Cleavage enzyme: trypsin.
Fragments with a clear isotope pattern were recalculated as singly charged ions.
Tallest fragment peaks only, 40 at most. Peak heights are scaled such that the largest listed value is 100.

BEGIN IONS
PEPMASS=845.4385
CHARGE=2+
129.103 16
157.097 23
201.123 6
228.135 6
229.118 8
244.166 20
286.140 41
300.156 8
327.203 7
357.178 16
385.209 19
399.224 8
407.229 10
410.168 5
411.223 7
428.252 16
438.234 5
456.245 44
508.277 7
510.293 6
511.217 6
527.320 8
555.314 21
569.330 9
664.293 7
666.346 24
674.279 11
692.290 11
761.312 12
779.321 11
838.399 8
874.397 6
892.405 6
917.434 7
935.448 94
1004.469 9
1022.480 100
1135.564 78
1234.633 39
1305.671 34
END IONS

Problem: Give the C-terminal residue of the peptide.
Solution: Lysine (K)

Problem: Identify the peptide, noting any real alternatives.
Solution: GVEVAVISPGDGTTYPK [0.99]

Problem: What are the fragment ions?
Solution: 129.103 -> a2 | 157.097 -> b2 | 201.123 -> internal IS | 229.118 -> internal VE | 244.166 -> y2 | 286.140 -> b3 | 300.156 -> internal EVA | 385.209 -> b4 | 399.224 -> internal VEVA | 407.229 -> y3 | 428.252 -> a5 | 438.234 -> b5-H2O | 456.245 -> b5 | 508.277 -> y4 | 527.320 -> a6 | 555.314 -> b6 | 666.346 -> y6 | 838.399 -> y8 | 917.434 -> y9-H2O | 935.448 -> y9 | 1004.469 -> y10-H2O | 1022.480 -> y10 | 1135.564 -> y11 | 1234.633 -> y12 | 1305.671 -> y13

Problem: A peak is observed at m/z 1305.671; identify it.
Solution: Identity of m/z 1305.671: y13 - the last 13 residues (AVISPGDGTTYPK), charge 1+.

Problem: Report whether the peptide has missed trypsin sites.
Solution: Missed cleavages: none.

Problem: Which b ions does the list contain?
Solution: b2, b3, b4, b5 and b6.